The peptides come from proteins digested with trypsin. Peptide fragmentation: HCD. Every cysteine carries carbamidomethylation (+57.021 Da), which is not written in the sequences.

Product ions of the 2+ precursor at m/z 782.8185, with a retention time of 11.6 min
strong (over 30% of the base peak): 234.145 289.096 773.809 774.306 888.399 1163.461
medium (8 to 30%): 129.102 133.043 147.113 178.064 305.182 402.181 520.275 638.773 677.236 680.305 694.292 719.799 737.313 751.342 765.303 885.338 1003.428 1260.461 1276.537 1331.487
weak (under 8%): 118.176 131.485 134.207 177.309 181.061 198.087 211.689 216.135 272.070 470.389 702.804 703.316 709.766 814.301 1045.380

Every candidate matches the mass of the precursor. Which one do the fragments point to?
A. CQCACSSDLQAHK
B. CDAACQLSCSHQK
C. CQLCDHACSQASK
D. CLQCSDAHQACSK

C. The matched b and y ions number 6 for A, 3 for B, 21 for C and 8 for D.

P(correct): 99%
Fragment ions: parent-NH3^2 at 774.306, b2 at 289.096, parent-H2O^2 at 773.809, y10 at 1163.461, y2 at 234.145, y8 at 888.399, y11 at 1276.537, y3 at 305.182, y7 at 751.342, y6 at 680.305, b11 at 1331.487, b3 at 402.181, y9 at 1003.428, y11^2 at 638.773, y1-H2O at 129.102, b10 at 1260.461, y1 at 147.113, y5 at 520.275, a1 at 133.043, b7 at 885.338, b5 at 677.236, y12-NH3^2 at 694.292, b8 at 1045.380, y12^2 at 702.804, b6 at 814.301, y2-H2O at 216.135, b2-NH3 at 272.070, b12^2 at 709.766